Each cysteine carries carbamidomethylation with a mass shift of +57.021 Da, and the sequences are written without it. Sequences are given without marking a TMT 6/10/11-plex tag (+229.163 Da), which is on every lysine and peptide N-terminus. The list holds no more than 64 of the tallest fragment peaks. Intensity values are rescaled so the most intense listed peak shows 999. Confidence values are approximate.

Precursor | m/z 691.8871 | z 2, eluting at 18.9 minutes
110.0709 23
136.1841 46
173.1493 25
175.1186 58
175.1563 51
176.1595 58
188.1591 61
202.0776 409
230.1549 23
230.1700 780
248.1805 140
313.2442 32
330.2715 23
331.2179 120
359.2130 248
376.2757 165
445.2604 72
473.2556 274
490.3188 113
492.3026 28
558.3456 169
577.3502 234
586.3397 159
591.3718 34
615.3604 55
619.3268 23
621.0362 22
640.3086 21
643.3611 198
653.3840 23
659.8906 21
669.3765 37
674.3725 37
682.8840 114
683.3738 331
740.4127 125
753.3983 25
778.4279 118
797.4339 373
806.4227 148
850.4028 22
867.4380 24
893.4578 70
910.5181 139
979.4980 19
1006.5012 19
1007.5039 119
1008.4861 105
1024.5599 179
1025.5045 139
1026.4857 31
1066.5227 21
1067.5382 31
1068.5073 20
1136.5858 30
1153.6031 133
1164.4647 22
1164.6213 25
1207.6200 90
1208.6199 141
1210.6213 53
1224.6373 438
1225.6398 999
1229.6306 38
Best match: ENLGYSNK
Estimated confidence: confident
Chemical formula: C55[13C]8H101N13[15N]2O19; Calculated monoisotopic mass: 1381.7607 Da; Precursor mass error: -0.8 ppm; Share of listed intensity explained: 54%; Bonds covered: 7 of 7; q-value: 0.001
Assignments:
ion	m/z
y1	376.2757
y2	490.3188
y3	577.3502
y4	740.4127
y5	797.4339
y6	910.5181
y7	1024.5599
b1	359.2130
b2	473.2556
b3	586.3397
b4	643.3611
b5	806.4227
b6	893.4578
b7	1007.5039
a1	331.2179
a2	445.2604
a3	558.3456
a5	778.4279
a7	979.4980
precursor-18^2+	682.8840
precursor-17^2+	683.3738
tag ion	230.1700

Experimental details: The sample derives from Chryseobacterium sp. P567. Experimental condition: strain: WX1; material: cells; time: 24 h; medium: doxycycline degradation medium. Digestion of the proteins employed trypsin. For these measurements the instrument was Orbitrap Exploris 480 and fragmentation was done by HCD.